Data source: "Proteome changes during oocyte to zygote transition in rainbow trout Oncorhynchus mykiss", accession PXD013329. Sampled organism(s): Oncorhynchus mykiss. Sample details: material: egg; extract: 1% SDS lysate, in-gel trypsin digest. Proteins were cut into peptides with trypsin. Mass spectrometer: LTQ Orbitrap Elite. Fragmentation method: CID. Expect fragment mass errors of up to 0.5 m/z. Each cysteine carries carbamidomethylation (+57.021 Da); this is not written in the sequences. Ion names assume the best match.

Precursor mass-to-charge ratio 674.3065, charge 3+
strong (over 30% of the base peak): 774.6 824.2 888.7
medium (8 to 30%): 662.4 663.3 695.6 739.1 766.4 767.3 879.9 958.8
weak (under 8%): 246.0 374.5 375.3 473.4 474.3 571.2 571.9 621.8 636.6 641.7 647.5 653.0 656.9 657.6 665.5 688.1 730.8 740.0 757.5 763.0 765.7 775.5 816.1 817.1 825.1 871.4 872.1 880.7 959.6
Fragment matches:
571.2  y9++
621.8  y10++ +T
695.6  y11++ +F
739.1  y12++ +S
774.6  y13++ +A
824.2  y14++ +V
888.7  y15++ +Q[+0.9840]
246.0  b2 +NM
375.3  b3 +Q[+0.9840]
474.3  b4 +V
Potential peptides:
#1 NMQ[+0.9840]VASFTYSHM[+15.9949]MSLTR (tentative, 50%)
#2 NMQ[+0.9840]VASFTYSHMM[+15.9949]SLTR (tentative, 40%)
The fragments leave the site open.
Measured neutral mass: 2019.898 Da